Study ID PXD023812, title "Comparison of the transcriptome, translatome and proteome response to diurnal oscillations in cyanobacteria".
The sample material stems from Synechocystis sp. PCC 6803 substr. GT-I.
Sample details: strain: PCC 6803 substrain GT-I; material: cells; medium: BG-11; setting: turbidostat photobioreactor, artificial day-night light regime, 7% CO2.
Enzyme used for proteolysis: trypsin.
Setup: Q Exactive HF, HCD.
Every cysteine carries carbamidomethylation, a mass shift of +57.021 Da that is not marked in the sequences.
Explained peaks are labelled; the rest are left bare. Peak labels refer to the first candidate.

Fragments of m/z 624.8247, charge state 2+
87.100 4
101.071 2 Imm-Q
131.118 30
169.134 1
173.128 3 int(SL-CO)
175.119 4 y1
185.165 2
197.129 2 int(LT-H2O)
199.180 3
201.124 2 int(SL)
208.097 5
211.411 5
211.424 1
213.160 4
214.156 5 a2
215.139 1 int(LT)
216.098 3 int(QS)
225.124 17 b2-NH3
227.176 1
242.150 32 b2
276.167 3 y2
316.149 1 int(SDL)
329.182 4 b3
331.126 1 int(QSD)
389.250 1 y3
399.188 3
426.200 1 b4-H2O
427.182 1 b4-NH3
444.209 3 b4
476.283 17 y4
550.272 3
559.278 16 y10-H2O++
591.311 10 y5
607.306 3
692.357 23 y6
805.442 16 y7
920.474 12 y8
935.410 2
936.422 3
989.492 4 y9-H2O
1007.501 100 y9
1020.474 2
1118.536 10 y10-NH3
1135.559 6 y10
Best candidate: IQSDLTN[Deamidated]SLTR
ID confidence: 99%
Molecular formula: C51H89N15O21 | Matched intensity: 81% | Backbone bonds with an ion: 10 of 10 | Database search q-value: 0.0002 | Protein: Dihydrolipoyl dehydrogenase (lpdA, P72740) | Protein positions: 99-109 | Species: Synechocystis sp. | Stretches of unproven order: none